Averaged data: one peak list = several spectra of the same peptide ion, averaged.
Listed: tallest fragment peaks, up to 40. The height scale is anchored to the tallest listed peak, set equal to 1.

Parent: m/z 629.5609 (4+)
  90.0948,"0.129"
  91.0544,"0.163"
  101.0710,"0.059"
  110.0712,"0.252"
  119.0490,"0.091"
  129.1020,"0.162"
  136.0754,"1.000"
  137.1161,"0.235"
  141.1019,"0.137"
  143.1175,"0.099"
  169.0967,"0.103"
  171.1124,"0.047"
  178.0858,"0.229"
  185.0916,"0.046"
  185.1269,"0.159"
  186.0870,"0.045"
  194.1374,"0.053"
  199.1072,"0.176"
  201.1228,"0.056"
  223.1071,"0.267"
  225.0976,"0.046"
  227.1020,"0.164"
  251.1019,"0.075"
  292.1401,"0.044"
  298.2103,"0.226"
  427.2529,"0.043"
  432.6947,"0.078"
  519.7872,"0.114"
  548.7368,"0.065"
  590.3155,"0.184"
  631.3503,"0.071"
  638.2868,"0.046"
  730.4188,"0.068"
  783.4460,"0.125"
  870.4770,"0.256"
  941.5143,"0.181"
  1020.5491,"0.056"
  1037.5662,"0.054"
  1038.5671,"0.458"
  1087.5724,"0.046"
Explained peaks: imm Q 101.0710, imm H 110.0712, imm Y 136.0754, PA-CO internal 141.1019, PA internal 169.0967, SP internal 185.0916, y(1) 185.1269, GQ internal 186.0870, GK[Label:13C(6)15N(2)] internal 194.1374, PE-CO internal 199.1072, SL internal 201.1228, a(2) 223.1071, SH internal 225.0976, PE internal 227.1020, b(2) 251.1019, y(2) 298.2103, y(3) 427.2529, y(9)++ 519.7872, b(10)-H2O++ 548.7368, y(4) 590.3155, y(6) 783.4460, y(7) 870.4770, y(8) 941.5143, y(9)-H2O 1020.5491, y(9) 1038.5671
Peptide call: YSPELDSHGQYSLPASGK[Label:13C(6)15N(2)]YELR[Label:13C(6)15N(4)] (prob. 0.90)
Modifications: a heavy SILAC label on K18 and a heavy SILAC label on R22 | Share of listed intensity explained: 74% | Source protein: Inhibitor of g-type lysozyme (pliG, P76002) | Residues: 89-110 | Species: Escherichia coli | Order not shown by the fragments: Y1-S2, P3-L13, G17-K18

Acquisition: Species: Escherichia coli. MS2 fragmentation method: HCD.